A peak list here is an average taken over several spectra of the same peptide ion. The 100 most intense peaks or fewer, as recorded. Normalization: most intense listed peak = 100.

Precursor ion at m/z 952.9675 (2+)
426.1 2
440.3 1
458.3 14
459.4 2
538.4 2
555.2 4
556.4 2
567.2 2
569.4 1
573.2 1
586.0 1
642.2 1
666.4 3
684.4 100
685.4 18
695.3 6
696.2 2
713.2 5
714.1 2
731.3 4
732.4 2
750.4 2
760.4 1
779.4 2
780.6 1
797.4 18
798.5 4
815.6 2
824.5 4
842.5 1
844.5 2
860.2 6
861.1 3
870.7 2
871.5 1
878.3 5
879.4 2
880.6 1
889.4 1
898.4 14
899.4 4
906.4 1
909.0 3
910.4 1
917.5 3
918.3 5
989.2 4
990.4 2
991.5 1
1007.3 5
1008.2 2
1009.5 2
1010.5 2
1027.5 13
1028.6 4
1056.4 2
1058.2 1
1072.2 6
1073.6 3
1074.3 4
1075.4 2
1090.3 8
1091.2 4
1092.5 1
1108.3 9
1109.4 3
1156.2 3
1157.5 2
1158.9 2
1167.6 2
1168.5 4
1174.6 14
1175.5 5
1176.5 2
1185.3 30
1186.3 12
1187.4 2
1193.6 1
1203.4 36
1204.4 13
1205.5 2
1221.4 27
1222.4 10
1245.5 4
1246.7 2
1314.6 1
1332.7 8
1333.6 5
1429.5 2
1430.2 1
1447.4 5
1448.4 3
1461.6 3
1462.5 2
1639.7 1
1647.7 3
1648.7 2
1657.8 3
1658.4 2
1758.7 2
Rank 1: EQWESAFETIPEPLTK (secure, 99%)
Elemental formula: C87H129N19O29 | Calculated monoisotopic mass: 1903.9204 Da | Matched intensity: 71% | Cleavages seen: 11 of 15 | Species: Schizosaccharomyces pombe | Stretches of unproven order: E1-Q2, P11-E12, P13-L14, T15-K16
Fragment annotation: {"458.3": "y4", "459.4": "y4 isotope", "555.2": "b4-H2O", "666.4": "y6-H2O", "684.4": "y6", "685.4": "y6 isotope", "713.2": "b6-H2O", "714.1": "b6-H2O isotope", "797.4": "y7", "798.5": "y7 isotope", "824.5": "y14 2+", "860.2": "b7-H2O", "861.1": "b7-H2O isotope", "878.3": "b7", "879.4": "b7 isotope", "898.4": "y8", "899.4": "y8 isotope", "989.2": "b8-H2O", "1007.3": "b8", "1008.2": "b8 isotope", "1009.5": "y9-H2O", "1027.5": "y9", "1028.6": "y9 isotope", "1090.3": "b9-H2O", "1091.2": "b9-H2O isotope", "1108.3": "b9", "1109.4": "b9 isotope", "1174.6": "y10", "1175.5": "y10 isotope", "1203.4": "b10-H2O", "1221.4": "b10", "1222.4": "b10 isotope", "1245.5": "y11", "1246.7": "y11 isotope", "1332.7": "y12", "1333.6": "y12 isotope", "1429.5": "b12-H2O", "1447.4": "b12", "1448.4": "b12 isotope", "1461.6": "y13", "1462.5": "y13 isotope", "1647.7": "y14", "1648.7": "y14 isotope", "1657.8": "b14"}

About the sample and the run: The sample material stems from Schizosaccharomyces pombe. Fragmentation | CID. Fragment masses are of low resolution, good to about 0.5 m/z.